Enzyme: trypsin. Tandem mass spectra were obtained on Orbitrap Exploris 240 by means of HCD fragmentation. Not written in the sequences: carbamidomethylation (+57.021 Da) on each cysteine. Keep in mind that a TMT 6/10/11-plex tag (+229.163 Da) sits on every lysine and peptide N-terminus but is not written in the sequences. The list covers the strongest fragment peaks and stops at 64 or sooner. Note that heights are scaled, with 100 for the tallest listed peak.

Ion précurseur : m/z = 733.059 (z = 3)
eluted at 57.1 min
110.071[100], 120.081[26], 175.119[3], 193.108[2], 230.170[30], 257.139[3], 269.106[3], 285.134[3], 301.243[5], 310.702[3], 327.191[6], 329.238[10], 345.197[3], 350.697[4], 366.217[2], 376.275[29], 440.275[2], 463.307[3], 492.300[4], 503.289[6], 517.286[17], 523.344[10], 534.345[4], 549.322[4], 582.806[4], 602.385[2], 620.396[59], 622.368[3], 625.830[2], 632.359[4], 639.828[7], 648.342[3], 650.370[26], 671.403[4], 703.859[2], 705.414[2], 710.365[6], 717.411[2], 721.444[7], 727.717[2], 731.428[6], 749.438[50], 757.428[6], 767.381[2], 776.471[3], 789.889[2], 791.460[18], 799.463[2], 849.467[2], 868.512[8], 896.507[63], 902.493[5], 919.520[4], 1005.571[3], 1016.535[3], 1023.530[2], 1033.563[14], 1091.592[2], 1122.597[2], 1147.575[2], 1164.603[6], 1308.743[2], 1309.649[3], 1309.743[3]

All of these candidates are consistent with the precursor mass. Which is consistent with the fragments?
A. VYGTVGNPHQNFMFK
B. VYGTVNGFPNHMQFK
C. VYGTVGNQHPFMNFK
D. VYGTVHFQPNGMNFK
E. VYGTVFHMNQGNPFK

It is E, VYGTVFHMNQGNPFK. Matched b and y ions by option: 7 for A, 11 for B, 7 for C, 11 for D and 18 for E.

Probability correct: 0.99
Fragment matches:
376.275: y(1)
523.344: y(2)
620.396: y(3)
310.702: y(3)^2
791.460: y(5)
919.520: y(6)
329.238: b(1)
492.300: b(2)
549.322: b(3)
650.370: b(4)
749.438: b(5)
896.507: b(6)
1033.563: b(7)
517.286: b(7)^2
1164.603: b(8)
582.806: b(8)^2
639.828: b(9)^2
703.859: b(10)^2
602.385: y(3)-18
717.411: y(4)-17
902.493: y(6)-17
1016.535: y(7)-17
1147.575: y(8)-17
632.359: b(4)-18
731.428: b(5)-18
301.243: a(1)
721.444: a(5)
868.512: a(6)
1005.571: a(7)
257.139: internal-FH-28
269.106: internal-HM
285.134: internal-FH
110.071: Imm-H
120.081: Imm-F
230.170: whole tag